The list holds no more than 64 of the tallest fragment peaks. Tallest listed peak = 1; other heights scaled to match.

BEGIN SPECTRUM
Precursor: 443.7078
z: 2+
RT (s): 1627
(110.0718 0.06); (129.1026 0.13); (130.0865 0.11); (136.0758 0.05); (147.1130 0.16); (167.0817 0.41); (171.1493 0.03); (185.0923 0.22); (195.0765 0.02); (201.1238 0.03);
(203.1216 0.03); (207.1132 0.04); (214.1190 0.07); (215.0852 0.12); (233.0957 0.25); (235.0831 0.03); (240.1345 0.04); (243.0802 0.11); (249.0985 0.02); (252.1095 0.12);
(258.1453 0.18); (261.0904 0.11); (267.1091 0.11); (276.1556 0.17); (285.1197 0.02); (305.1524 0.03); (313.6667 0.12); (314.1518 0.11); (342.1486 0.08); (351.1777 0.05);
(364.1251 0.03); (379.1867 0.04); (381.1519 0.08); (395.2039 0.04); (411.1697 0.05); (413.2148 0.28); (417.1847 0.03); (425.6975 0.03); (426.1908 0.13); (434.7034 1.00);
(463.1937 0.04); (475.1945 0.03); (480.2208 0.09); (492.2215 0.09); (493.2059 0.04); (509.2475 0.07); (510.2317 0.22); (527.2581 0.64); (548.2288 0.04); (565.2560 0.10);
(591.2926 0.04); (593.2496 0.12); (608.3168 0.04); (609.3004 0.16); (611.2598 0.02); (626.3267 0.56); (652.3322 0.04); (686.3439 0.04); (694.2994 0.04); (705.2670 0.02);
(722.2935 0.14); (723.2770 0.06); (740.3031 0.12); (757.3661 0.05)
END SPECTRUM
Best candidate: EMVNHEK (very strong)
Formula: C36H59N11O13S | Matched intensity: 74% | Backbone bonds with an ion: 6 of 6 | Source protein: Neurofilament medium polypeptide (NEFM, P07197) | Position in protein: 162-168 | Organism: Homo sapiens | Precursor neutral mass: 885.401 Da | Stretches of unproven order: none
Interpreted peaks:
imm(H)	110.0718
y1-H2O	129.1026
y1-NH3	130.0865
y1	147.1130
int(VN)	214.1190
a2	233.0957
b2-H2O	243.0802
int(HE-H2O)	249.0985
int(NH)	252.1095
y2-H2O	258.1453
b2	261.0904
int(HE)	267.1091
y2	276.1556
y5-NH3++	305.1524
y5++	313.6667
b3-H2O	342.1486
int(VNH)	351.1777
y6++	379.1867
int(NHE)	381.1519
y3-H2O	395.2039
y3	413.2148
p-H2O++	434.7034
int(VNHE)	480.2208
y4-H2O	509.2475
y4-NH3	510.2317
y4	527.2581
b5-H2O	593.2496
y5-H2O	608.3168
y5-NH3	609.3004
b5	611.2598
y5	626.3267
b6-H2O	722.2935
b6-NH3	723.2770
b6	740.3031
y6	757.3661

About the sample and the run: The specimen is from Homo sapiens. Fragmented using HCD.